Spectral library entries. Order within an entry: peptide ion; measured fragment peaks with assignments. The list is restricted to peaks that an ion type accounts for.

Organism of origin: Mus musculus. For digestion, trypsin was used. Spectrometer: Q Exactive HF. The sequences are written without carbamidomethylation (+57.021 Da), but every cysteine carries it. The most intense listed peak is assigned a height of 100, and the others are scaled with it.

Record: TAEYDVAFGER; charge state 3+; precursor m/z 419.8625
88.040 4 imm D
112.087 3 imm R-NH3
120.081 100 imm F
136.076 10 imm Y
145.097 15 a2
155.081 3 b2-H2O
158.092 11 y1-NH3
159.077 3 internal GE-CO
173.092 24 b2
175.119 34 y1
177.102 2 internal FG-CO
187.071 4 internal GE
201.087 7 internal AE
205.097 5 internal FG
279.097 5 internal YD
284.123 3 b3-H2O
302.135 14 b3
304.163 4 y2
344.158 7 y3-NH3
361.183 46 y3
390.129 10 internal EYD-H2O
408.139 6 internal EYD
491.226 8 y4-NH3
508.251 72 y4
579.288 21 y5
580.221 5 b5
Match confidence: 99%

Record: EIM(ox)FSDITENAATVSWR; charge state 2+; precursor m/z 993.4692
158.093 3 y1-NH3
175.119 26 y1
215.140 7 a2
243.135 5 b2
267.115 12 internal M(ox)F-CO
295.111 11 internal M(ox)F
344.173 3 y2-NH3
361.199 5 y2
372.159 100 b3-H2O
382.144 5 internal M(ox)FS
390.170 15 b3
448.228 45 y3
497.170 8 internal M(ox)FSD
519.229 5 b4-H2O
547.304 6 y4
648.339 15 y5
719.383 15 y6
790.423 16 y7
904.460 45 y8
1033.502 28 y9
1134.550 60 y10
1247.648 54 y11
1362.664 38 y12
1449.698 47 y13
1596.753 46 y14
Match confidence: 99%

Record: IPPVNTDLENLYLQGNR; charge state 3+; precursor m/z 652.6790
136.076 97 imm Y
175.119 48 y1
183.149 19 a2
211.144 20 b2
294.181 26 internal PPV
329.157 12 y3-NH3
346.183 74 y3
407.265 11 b4
457.216 25 y4-NH3
474.243 51 y4
587.326 100 y5
737.392 48 b7
750.391 93 y6
863.468 31 y7
961.495 20 b9-H2O
977.524 17 y8
978.510 57 prec²⁺
1076.537 13 b10-NH3
1093.560 74 b10
1206.643 14 b11
Match confidence: 98%